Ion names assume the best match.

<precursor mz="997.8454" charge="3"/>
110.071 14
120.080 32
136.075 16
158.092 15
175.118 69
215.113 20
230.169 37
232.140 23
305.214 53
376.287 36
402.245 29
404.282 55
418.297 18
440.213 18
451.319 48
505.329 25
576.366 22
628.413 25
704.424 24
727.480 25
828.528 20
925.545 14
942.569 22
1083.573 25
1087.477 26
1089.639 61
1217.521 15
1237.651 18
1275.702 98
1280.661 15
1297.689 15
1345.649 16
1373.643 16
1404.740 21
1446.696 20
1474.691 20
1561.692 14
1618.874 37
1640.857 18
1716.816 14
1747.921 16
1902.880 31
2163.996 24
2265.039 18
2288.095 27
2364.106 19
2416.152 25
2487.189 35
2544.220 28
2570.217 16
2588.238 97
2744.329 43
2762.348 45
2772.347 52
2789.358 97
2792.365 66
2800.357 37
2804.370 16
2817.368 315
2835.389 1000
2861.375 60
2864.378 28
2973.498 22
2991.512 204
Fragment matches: 175.12: y1 +R, 232.14: y2 +G, 402.25: y4 +AV, 628.41: y6 +LL, 727.48: y7 +V, 828.53: y8 +T, 942.57: y9 +N, 1089.64: y10 +F, 1275.70: y12 +GE, 1404.74: y13 +E, 1618.87: y15 +TI, 1747.92: y16 +E, 2288.10: y21, 2416.15: y22 +Q, 2487.19: y23 +A, 2588.24: y24 +T, 404.28: b1 +[TMTpro]-V, 505.33: b2 +T, 576.37: b3 +A, 704.42: b4 +Q, 1373.64: b10, 1474.69: b11 +T, 1716.82: b13 +IE, 1902.88: b15 +GE, 2164.00: b17 +FN, 2265.04: b18 +T, 2364.11: b19 +V, 158.09: y1-NH3, 215.11: y2-NH3, 925.55: y9-NH3, 2570.22: y24-H2O, 2800.36: b24-NH3, 376.29: a1, 1345.65: a10, 1446.70: a11, 2991.51: parent, 120.08: immonium F, 305.21: tag ion
Top candidate: [TMTpro]-VTAQSTNSEETIEGEFNTVLLAVGR, carrying a sodium ion in place of a proton (+21.982 Da) at an undetermined site (0.90)
Protein's organism: Mus musculus

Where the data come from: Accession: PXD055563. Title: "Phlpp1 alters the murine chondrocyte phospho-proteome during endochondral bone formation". Species of origin: Mus musculus. Sample details: material: chondrocytes; extract: total protein (unenriched); fraction: 11. Digestion enzyme: trypsin. The instrument used was Orbitrap Fusion Lumos.